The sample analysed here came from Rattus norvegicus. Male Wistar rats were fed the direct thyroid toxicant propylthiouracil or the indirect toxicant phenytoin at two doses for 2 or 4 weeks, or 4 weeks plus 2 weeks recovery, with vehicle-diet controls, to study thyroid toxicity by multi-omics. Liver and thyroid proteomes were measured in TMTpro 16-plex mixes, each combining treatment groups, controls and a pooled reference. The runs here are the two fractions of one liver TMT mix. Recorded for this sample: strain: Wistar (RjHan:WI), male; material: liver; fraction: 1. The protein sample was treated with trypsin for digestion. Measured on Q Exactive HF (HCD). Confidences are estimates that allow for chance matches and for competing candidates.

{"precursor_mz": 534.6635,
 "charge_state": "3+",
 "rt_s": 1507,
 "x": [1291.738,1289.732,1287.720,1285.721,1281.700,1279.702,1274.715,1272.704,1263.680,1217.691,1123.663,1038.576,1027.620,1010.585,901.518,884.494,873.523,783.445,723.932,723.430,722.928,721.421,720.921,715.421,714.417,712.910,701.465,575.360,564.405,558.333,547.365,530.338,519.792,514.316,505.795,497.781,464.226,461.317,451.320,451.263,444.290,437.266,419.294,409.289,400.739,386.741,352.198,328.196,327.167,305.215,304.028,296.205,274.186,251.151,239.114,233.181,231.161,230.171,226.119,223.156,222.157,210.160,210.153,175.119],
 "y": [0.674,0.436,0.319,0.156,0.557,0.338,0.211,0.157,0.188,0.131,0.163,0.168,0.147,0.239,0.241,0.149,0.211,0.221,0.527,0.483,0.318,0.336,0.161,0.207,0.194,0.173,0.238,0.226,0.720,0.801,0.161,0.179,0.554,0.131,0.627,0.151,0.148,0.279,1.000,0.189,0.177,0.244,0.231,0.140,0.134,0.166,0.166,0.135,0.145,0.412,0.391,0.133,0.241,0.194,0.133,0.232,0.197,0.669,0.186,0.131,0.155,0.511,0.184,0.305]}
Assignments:
y1 +K(tmtpro) 451.320
y2 +L 564.405
y3 +H 701.465
y6 +PQT 1027.620
y6^2 514.316
b1 +(tmtpro)-R 461.317
b1^2 231.161
b2 +N 575.360
b4^2 +PQ 400.739
b5 +T 901.518
b5^2 451.263
b6 +H 1038.576
b6^2 519.792
y7-H2O 1123.663
b2-NH3 558.333
b3-NH3^2 328.196
b4-NH3 783.445
b5-NH3 884.494
a2 547.365
a5 873.523
a6 1010.585
PQT internal 327.167
THL internal 352.198
PQTH internal 464.226
whole tag 305.215
Interpretation: (tmtpro)-RNPQTHLK(tmtpro) [confident, 99%]
Molecular formula: C58[13C]14H122N18[15N]4O18; Mass error: +1.8 ppm; Explained intensity: 40%; Backbone bonds with an ion: 6 of 7; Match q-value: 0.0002